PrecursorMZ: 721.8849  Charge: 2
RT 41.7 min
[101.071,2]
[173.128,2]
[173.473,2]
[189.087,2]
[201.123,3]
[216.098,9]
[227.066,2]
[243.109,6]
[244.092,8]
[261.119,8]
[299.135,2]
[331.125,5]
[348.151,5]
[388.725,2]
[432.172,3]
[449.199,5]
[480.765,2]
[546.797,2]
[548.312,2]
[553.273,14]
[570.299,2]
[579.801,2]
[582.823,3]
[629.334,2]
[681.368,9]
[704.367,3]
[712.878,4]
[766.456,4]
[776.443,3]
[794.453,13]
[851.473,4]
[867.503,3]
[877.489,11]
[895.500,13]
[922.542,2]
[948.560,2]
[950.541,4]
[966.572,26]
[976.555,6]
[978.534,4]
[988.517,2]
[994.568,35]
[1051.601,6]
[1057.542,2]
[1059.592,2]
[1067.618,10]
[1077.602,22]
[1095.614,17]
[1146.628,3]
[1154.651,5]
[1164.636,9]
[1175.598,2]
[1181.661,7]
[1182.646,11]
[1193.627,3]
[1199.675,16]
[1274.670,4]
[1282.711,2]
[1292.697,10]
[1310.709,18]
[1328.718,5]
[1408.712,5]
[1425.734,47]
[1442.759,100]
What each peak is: [(1442.759, "prec+"), (994.568, "b9+"), (966.572, "a9+"), (1077.602, "b10-H2O+"), (1310.709, "b12+"), (1095.614, "b10+"), (553.273, "b5+"), (895.500, "b8+"), (794.453, "b7+"), (1182.646, "b11+"), (877.489, "b8-H2O+"), (1292.697, "b12-H2O+"), (1067.618, "a10+"), (216.098, "int. SQ"), (1164.636, "b11-H2O+"), (681.368, "b6+"), (244.092, "y2-NH3+"), (261.119, "y2+"), (976.555, "b9-H2O+"), (243.109, "y2-H2O+"), (449.199, "y4+"), (348.151, "y3+"), (331.125, "y3-NH3+"), (1154.651, "a11+"), (712.878, "prec-H2O++"), (766.456, "a7+"), (776.443, "b7-H2O+"), (867.503, "a8+"), (432.172, "y4-NH3+"), (201.123, "int. TV"), (582.823, "b11-H2O++"), (101.071, "Imm-Q"), (173.128, "int. TV-CO"), (1282.711, "a12+"), (548.312, "b10++"), (189.087, "int. TS"), (388.725, "b7-H2O++")]
Call: [Gln->pyro-Glu]-QGRLDKLTVTSQN
Posterior probability: 0.99
Lower-ranked matches: -
Calculated mass: 1441.7525 Da; Precursor mass error: +1.9 ppm; Bond coverage: 8 of 12; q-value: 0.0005; Source protein: HLA class II histocompatibility antigen gamma chain (CD74, P04233); Protein's organism: Homo sapiens; Residues the ladder does not order: Q1-D5

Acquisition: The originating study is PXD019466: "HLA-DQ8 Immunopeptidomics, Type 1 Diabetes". organism=Homo sapiens. Sample conditions: material: B lymphoblastoid cells (EBV-transformed), HLA-DQ8 immunopurified peptides; extract: anti-HLA-DQ immunoaffinity, acid elution. Prep note: protease digestion skipped. Instrument of acquisition: Orbitrap Fusion.